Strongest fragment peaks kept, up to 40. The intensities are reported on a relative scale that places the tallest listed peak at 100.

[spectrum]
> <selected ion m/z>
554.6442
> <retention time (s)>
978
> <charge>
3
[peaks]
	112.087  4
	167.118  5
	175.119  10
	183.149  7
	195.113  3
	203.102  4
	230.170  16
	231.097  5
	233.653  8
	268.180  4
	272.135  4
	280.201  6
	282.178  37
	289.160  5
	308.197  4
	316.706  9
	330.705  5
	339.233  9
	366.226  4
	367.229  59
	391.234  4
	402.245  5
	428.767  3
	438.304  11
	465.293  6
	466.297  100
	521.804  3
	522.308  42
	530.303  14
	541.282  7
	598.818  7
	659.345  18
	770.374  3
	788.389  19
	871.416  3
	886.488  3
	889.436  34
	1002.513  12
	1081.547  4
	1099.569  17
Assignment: (tmt)-HVPPLTEEQLNR, 99%
PTMs: a TMT 6/10/11-plex tag on the N-terminus | Molecular formula: C70[13C]4H121N20[15N]O22 | Theoretical neutral mass: 1660.9100 Da | Matched intensity: 82% | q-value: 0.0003 | Protein match: CTD small phosphatase-like protein 2 (CTDSPL2, Q5F3Z7) | Protein positions: 263-274 | Protein's organism: Gallus gallus | Stretches of unproven order: none
Ions assigned:
- imm R-NH3, 112.09
- int(PP-CO), 167.12
- y1, 175.12
- int(PP), 195.11
- int(TE-CO), 203.10
- whole tag, 230.17
- int(TE), 231.10
- b2++, 233.65
- y2-NH3, 272.14
- b3++, 282.18
- y2, 289.16
- int(PPL), 308.20
- b4++, 330.71
- a1, 339.23
- b1, 367.23
- y3, 402.25
- b6-H2O++, 428.77
- a2, 438.30
- b2, 466.30
- y4, 530.30
- y9-H2O++, 541.28
- y10++, 598.82
- y5, 659.35
- y6-H2O, 770.37
- y6, 788.39
- y7, 889.44
- y8, 1002.51
- y9, 1099.57

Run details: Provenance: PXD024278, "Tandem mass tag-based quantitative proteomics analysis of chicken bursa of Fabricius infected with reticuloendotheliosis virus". The sample was obtained from Gallus gallus. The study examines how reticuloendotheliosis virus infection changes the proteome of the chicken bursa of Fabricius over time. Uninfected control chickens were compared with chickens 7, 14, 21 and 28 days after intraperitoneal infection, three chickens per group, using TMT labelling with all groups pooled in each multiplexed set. The sample: strain: specific-pathogen-free chicken; material: bursa of Fabricius; fraction: 8. Protein cleavage by trypsin. MS/MS on Q Exactive Plus, fragmentation by HCD.